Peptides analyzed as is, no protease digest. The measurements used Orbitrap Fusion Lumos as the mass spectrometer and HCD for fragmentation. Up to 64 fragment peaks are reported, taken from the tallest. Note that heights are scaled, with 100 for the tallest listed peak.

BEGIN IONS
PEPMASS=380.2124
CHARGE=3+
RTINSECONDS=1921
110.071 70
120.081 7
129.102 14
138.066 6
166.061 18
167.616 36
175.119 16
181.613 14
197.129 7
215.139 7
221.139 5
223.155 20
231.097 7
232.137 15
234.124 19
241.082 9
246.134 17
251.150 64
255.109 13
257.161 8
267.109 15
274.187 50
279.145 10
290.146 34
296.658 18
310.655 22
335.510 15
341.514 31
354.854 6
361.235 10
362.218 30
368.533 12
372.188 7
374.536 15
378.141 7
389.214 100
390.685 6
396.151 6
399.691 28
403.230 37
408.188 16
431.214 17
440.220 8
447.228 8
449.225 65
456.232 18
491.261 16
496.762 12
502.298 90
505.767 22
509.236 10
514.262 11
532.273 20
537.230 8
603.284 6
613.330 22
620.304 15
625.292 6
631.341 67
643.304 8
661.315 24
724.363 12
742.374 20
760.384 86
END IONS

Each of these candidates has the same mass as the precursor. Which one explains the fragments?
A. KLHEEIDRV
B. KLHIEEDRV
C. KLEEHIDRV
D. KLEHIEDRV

Chosen: A (KLHEEIDRV). The b and y ions that match come to 7 for A, 5 for B, 5 for C and 5 for D.

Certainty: near certain, 99%
Ions assigned:
389.214  y3
502.298  y4
760.384  y6
110.071  H immonium
631.341  y5
449.225  y7 2+
251.150  internal LH
274.187  y2
362.218  b3-NH3
505.767  y8 2+
310.655  b5-NH3 2+
613.330  y5-H2O
742.374  y6-H2O
223.155  internal LH-CO
246.134  b4-NH3 2+
491.261  b4-NH3
620.304  b5-NH3
267.109  internal HE
374.536  precursor-NH3 3+
181.613  b3-NH3 2+
496.762  y8-H2O 2+
514.262  internal EIDR
509.236  internal LHEE
361.235  b3-H2O
440.220  y7-H2O 2+
257.161  y2-NH3
372.188  y3-NH3
378.141  internal HEE-H2O
396.151  internal HEE